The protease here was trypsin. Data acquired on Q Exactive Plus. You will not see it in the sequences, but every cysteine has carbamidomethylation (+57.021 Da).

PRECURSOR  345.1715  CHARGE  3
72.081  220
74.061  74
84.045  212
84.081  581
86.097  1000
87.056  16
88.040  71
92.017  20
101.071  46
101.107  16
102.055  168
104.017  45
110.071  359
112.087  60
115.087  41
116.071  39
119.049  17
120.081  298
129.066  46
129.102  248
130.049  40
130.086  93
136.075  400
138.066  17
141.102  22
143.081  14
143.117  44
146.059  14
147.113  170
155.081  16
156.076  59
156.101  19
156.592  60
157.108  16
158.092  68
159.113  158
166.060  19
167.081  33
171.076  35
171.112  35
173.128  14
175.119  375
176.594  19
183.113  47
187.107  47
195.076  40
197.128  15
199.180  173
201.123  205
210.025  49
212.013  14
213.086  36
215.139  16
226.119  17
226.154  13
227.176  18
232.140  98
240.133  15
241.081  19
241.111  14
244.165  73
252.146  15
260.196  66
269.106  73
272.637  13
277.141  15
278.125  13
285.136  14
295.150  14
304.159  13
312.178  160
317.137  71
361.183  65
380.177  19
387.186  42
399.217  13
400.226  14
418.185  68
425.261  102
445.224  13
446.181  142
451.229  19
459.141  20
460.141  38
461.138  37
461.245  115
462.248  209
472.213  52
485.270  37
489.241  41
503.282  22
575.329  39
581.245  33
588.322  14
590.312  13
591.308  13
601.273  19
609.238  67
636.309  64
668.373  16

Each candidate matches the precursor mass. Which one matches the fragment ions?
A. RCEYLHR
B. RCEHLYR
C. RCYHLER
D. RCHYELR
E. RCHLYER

Candidate A: RCEYLHR.

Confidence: 0.99
Interpreted peaks: immonium L/I 86.097, immonium Y 136.075, y1 175.119, immonium H 110.071, immonium E-H2O 84.045, immonium E 102.055, y2 312.178, b3 446.181, y3 425.261, b2 317.137, a3 418.185, y1-NH3 158.092, b4 609.238, y2²⁺ 156.592, immonium R-NH3 112.087, a4 581.245, y1-H2O 157.108, y4 588.322, y2-NH3 295.150